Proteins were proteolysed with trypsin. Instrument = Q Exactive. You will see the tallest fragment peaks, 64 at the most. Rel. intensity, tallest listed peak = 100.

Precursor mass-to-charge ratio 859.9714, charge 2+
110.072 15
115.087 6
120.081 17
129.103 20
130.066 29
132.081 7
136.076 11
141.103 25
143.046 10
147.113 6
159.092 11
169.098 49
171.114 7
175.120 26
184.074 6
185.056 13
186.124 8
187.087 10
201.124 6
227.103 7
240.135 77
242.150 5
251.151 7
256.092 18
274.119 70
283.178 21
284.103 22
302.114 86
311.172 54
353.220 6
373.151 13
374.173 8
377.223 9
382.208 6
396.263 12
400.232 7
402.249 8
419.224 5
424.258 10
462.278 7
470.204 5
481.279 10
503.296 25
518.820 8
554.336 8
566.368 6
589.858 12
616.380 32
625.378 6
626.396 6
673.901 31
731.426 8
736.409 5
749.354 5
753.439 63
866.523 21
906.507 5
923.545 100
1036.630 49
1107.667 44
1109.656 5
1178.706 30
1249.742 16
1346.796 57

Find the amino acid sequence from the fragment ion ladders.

From precursor m/z 859.9714 and charge 2+, the neutral mass comes to 1717.928 Da.

The y ladder begins at 19.018 (water plus a proton) and is read from the C-terminus:
y1 175.120: +156.102 = R
y3 402.249: +227.129 = tentatively A + R, or L/I + N, or Q + V, order unknown
y4 503.296: +101.047 = T
y5 616.380: +113.084 = L/I
y6 753.439: +137.059 = H
y7 866.523: +113.084 = L/I
y8 923.545: +57.022 = G
y9 1036.630: +113.085 = L/I
y10 1107.667: +71.037 = A
y11 1178.706: +71.039 = A
y12 1249.742: +71.036 = A
y13 1346.796: +97.054 = P
Gap between the last y ion and the whole peptide (MH+): 372.14 = tentatively W + W

b ladder (N-terminus first), start = proton (1.007):
b2 302.114: +301.107 = tentatively D + W, order unknown
b3 373.151: +71.037 = A
b4 470.204: +97.053 = P

Reading, N- to C-terminus: [301.107 Da]APAAALGLHLT[227.129 Da]R (unresolved stretches are given as masses). L stands for leucine or isoleucine, which have the same mass.

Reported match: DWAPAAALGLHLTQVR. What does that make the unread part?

301.107 Da is DW, whose residues add up to 301.106.
227.129 Da is QV, whose residues add up to 227.127.
Its calculated mass is 1717.926 Da, and the precursor gives 1717.928.

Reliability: 0.99
Assigned peaks:
110.072  Imm-H
141.103  int AP-28
159.092  Imm-W
169.098  int AP
171.114  int LG
175.120  y1
240.135  int APA
242.150  int ALG
251.151  int LH
274.119  a2
284.103  b2-18
302.114  b2
311.172  int APAA
373.151  b3
402.249  y3
424.258  int PAAAL
462.278  y8^2
470.204  b4
481.279  int PAAALG
503.296  y4
518.820  y9^2
554.336  y10^2
589.858  y11^2
616.380  y5
625.378  y12^2
673.901  y13^2
736.409  y6-17
753.439  y6
866.523  y7
923.545  y8
1036.630  y9
1107.667  y10
1178.706  y11
1249.742  y12
1346.796  y13